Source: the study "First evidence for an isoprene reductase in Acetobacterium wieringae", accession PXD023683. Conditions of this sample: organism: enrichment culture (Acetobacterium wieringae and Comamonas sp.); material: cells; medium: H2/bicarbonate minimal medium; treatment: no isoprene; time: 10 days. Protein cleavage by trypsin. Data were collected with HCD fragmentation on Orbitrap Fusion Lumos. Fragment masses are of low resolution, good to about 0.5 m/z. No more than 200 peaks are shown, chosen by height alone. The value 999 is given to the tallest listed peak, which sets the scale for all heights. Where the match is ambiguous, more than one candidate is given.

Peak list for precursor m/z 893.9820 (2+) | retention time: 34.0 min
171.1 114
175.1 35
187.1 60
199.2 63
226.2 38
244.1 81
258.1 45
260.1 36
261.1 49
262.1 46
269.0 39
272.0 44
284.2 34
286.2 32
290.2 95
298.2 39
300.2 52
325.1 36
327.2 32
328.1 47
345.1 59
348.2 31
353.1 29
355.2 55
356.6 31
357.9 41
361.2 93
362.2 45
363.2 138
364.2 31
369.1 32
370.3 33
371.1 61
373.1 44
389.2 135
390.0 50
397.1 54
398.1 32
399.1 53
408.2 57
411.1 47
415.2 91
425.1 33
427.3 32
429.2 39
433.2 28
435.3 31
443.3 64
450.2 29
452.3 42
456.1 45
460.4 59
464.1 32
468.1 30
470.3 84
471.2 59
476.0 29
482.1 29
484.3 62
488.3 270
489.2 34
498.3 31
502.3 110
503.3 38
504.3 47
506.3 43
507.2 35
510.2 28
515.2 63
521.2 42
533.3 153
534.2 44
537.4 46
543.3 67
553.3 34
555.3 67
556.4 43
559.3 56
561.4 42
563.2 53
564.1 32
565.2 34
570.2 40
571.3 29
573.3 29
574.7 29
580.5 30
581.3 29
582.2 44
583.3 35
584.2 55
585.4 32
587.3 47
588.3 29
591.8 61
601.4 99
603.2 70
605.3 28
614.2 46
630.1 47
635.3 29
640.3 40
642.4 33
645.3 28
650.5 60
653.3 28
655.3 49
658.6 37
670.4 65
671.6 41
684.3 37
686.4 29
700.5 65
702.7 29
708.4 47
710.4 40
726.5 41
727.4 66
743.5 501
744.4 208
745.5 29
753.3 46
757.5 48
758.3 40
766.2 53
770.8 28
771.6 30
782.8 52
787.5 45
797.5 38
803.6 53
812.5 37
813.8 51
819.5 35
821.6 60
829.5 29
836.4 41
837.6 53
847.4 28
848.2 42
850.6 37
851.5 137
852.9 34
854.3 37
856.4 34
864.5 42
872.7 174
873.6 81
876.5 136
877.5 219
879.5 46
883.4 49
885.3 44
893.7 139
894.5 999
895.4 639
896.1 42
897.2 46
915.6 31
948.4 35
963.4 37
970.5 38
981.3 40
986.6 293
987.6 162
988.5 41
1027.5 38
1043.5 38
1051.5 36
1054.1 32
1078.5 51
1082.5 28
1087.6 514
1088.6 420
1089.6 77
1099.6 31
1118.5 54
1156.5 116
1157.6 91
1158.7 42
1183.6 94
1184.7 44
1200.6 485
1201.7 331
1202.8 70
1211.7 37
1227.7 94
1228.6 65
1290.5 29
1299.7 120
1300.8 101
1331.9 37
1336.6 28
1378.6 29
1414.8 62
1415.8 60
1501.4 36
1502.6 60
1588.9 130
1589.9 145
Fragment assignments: 175.1 is y1 +R, 363.2 is y3 +TS, 533.3 is y5 +GI, 743.5 is y7 +PI, 872.7 is y8 +E, 986.6 is y9 +N, 1087.6 is y10 +T, 1200.6 is y11 +L, 1299.7 is y12 +V, 650.5 is y12²⁺, 1414.8 is y13 +D, 1588.9 is y15 +SS, 199.2 is b2 +VV, 286.2 is b3 +S, 488.3 is b5 +SD, 587.3 is b6 +V, 700.5 is b7 +L, 915.6 is b9 +TN, 726.5 is y7-NH3, 355.2 is b4-H2O, 470.3 is b5-H2O, 1027.5 is b10-NH3, 258.1 is a3, 559.3 is a6, 364.2 is y3+i, 489.2 is b5+i, 534.2 is y5+i, 744.4 is y7+i, 873.6 is y8+i, 987.6 is y9+i, 1088.6 is y10+i, 1201.7 is y11+i, 1300.8 is y12+i, 1415.8 is y13+i, 1589.9 is y15+i
Peptide: VVSSDVLTNEPIGITSR (confidence 99%)
Chemical formula: C76H131N21O28
Mass error: +1.2 ppm
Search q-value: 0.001
Cleavage: one end was not made by the enzyme
Order not shown by the fragments: P11-I12, G13-I14, T15-S16